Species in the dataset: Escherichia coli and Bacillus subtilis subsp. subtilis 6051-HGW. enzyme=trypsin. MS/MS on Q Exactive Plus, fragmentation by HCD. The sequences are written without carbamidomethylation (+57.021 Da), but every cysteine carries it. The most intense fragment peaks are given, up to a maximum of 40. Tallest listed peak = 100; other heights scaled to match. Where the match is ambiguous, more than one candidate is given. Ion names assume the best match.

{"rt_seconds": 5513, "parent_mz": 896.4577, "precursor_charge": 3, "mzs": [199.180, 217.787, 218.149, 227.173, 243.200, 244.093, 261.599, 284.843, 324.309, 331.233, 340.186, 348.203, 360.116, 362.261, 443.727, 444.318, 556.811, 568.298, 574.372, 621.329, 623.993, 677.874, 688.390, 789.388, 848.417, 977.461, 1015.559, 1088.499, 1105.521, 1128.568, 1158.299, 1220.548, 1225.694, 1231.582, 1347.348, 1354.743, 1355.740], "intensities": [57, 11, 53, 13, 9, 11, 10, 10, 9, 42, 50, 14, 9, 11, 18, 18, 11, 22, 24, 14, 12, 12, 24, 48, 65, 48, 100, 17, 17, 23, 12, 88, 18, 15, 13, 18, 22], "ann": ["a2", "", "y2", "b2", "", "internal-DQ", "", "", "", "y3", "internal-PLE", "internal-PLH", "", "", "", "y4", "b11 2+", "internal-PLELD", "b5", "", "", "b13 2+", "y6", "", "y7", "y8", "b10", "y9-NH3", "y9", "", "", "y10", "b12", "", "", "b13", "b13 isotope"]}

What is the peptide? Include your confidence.
ILPLHPESGAPLELDQECEDLLAK
Probability: 0.99

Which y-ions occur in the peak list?
y2, y3, y4, y6, y7, y8, y9 and y10.

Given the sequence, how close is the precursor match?
The error is -0.4 ppm relative to the theoretical m/z of 896.4581.

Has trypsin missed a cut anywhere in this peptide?
None present.